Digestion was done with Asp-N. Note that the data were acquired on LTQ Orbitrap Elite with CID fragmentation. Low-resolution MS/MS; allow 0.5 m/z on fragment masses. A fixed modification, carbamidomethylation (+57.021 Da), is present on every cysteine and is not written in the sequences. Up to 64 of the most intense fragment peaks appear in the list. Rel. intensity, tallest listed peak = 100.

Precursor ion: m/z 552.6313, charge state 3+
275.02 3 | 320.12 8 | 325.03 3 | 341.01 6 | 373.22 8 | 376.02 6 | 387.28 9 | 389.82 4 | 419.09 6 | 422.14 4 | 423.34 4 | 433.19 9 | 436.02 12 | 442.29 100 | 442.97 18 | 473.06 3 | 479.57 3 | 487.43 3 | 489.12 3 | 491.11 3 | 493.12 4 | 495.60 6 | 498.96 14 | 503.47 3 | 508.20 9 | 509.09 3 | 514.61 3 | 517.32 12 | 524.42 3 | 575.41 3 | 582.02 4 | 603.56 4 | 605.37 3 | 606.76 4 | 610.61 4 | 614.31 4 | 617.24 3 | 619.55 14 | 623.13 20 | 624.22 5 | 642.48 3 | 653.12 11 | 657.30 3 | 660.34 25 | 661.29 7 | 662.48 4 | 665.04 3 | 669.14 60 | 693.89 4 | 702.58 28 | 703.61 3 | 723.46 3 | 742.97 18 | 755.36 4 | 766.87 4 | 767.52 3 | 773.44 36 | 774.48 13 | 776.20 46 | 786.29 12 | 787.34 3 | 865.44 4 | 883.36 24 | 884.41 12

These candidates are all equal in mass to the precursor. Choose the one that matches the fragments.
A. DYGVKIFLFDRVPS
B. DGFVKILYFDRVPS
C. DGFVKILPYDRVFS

The answer is C. The matched b and y ions number 3 for A, 11 for B and 18 for C.

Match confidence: 0.99
Explained peaks:
- 320.12: b3
- 387.28: b7++
- 419.09: b4
- 433.19: y7-H2O++
- 436.02: b8++
- 442.29: y7++
- 498.96: y8++
- 508.20: y4
- 509.09: y4 iso1
- 517.32: b9++
- 619.55: y10++
- 623.13: y5
- 624.22: y5 iso1
- 653.12: b11++
- 660.34: b6
- 661.29: b6 iso1
- 669.14: y11++
- 702.58: b12++
- 755.36: b7-H2O
- 773.44: b7
- 774.48: b7 iso1
- 776.20: b13++
- 786.29: y6
- 787.34: y6 iso1
- 883.36: y7
- 884.41: y7 iso1